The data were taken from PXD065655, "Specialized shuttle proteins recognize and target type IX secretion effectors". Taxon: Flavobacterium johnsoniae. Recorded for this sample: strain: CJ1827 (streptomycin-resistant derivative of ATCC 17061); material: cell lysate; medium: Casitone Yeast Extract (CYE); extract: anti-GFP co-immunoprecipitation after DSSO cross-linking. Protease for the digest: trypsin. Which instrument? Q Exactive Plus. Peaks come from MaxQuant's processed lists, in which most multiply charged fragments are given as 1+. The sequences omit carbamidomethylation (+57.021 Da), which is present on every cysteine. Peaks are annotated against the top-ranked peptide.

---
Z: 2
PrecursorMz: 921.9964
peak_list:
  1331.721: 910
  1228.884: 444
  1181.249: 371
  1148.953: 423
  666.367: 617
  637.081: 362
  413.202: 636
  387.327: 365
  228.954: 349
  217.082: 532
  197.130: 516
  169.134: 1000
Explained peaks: y12 (1331.721) | y12^2+ (666.367) | b2 (217.082) | b4 (413.202) | VP-28 internal (169.134) | VP internal (197.130)
Assignment: TDVPVPVDVFNIADITK
Posterior probability: 60%
Observed mass: 1841.978 Da